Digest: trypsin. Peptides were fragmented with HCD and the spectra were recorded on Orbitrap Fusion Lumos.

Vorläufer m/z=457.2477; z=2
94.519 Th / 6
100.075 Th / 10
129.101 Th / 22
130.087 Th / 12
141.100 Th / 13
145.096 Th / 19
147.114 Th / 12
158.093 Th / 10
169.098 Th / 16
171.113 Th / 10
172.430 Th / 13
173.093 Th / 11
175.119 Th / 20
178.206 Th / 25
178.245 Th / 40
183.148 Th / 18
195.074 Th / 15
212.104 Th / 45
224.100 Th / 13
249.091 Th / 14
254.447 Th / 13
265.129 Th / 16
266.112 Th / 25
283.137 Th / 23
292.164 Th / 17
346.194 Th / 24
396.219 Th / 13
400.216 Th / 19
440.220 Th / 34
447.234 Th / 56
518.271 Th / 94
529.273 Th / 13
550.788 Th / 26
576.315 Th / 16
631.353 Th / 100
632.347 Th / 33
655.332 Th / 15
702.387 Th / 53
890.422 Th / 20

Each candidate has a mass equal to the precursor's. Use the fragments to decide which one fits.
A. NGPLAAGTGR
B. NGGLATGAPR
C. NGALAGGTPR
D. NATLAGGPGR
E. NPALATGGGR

NPALATGGGR, labeled E. How many b and y ions does each candidate match? 1 for A, 1 for B, 1 for C, 2 for D and 8 for E.

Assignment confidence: near certain, 99%
Annotation: 631.35 [y7], 518.27 [y6], 447.23 [y5], 702.39 [y8], 212.10 [b2], 266.11 [b3-NH3], 283.14 [b3], 175.12 [y1], 145.10 [internal AT-CO], 265.13 [b3-H2O], 169.10 [internal PA], 195.07 [b2-NH3], 396.22 [b4], 173.09 [internal AT], 158.09 [y1-NH3]